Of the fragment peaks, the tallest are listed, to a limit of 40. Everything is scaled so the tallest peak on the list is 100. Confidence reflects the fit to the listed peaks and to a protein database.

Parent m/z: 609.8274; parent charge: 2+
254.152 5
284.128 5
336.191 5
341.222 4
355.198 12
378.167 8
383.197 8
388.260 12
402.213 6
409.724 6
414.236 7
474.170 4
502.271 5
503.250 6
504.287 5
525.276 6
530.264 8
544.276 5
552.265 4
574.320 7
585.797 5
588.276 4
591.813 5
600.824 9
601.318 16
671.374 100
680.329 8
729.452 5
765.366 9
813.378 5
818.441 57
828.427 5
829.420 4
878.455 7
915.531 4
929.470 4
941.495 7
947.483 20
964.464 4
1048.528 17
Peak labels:
y3 388.260
y5 574.320
y6 671.374
y6++ 336.191
y7 818.441
y7++ 409.724
y8 947.483
y9 1048.528
y8-H2O 929.470
b3-H2O 254.152
b4-H2O 383.197
b5-H2O 530.264
b8-H2O 813.378
precursor-H2O++ 600.824
TEF internal 378.167
Top candidate: GLTEFPADLQK
Match probability: 0.99
Other candidates: none found
PTMs: none; Bonds covered: 6 of 10; Protein: Leucine-rich repeat-containing protein 57 (LRRC57, Q8N9N7); Species: Homo sapiens

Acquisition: organism=Homo sapiens. Recorded for this sample: material: cerebral cortex; clinical group: Alzheimer disease; extract: sarkosyl-insoluble fraction. For digestion, trypsin was used. Measured on timsTOF Pro.